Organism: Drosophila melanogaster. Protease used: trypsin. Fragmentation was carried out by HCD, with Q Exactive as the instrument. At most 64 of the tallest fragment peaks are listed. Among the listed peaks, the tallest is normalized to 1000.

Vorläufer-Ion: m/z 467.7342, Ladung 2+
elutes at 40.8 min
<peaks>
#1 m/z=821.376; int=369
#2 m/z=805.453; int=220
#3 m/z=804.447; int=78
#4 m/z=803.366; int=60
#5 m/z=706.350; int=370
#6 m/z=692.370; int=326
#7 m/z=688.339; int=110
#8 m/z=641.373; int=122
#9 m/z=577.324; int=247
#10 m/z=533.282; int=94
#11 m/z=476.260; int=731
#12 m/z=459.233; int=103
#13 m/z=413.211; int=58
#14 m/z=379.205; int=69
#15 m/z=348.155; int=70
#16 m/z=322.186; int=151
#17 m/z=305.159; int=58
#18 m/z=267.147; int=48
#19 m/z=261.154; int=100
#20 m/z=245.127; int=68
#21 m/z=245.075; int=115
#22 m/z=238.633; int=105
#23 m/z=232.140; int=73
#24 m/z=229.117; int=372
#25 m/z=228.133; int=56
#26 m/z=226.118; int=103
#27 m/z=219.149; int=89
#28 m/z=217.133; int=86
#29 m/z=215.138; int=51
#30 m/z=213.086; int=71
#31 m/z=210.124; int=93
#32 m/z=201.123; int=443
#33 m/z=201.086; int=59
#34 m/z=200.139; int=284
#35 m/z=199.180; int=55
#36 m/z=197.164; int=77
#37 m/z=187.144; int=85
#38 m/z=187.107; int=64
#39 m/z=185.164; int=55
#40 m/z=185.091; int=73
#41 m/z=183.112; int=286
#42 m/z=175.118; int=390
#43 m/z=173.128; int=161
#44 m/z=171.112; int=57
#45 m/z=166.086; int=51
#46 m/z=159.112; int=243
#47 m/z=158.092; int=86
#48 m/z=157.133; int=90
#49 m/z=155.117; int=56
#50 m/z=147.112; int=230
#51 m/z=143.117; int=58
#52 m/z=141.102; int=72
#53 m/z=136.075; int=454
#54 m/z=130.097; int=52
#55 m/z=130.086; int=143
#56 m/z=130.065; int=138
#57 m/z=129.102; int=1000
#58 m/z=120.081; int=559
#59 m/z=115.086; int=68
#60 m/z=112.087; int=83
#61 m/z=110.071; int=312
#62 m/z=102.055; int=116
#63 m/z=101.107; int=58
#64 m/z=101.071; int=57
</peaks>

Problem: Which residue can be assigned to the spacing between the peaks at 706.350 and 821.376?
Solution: The peaks are 115.026 apart, matching aspartate (D) with residue mass 115.027.

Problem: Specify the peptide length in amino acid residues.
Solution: The peptide is 8 residues long.

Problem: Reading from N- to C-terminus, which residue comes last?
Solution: Arginine (R).

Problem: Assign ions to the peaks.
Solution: 175.118: y_1 +R, 232.140: y_2 +G, 379.205: y_3 +F, 476.260: y_4 +P, 238.633: y_4(2+), 706.350: y_6 +ET, 821.376: y_7 +D, 229.117: b_2 +LD, 158.092: y_1-NH3, 459.233: y_4-NH3, 688.339: y_6-H2O, 803.366: y_7-H2O, 201.123: a_2, 102.055: imm E, 112.087: imm R-NH3, 120.081: imm F

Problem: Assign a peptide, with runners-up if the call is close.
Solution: {"LDETPFGR": 0.99}

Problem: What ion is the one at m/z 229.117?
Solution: The ion observed at m/z 229.117 is b_2. It represents the first 2 residues (LD), charge 1+.

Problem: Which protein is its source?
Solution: 18S rRNA aminocarboxypropyltransferase (Dmel\CG4338, Q9VFA0), residues 138 to 145.

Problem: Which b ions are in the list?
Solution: b2.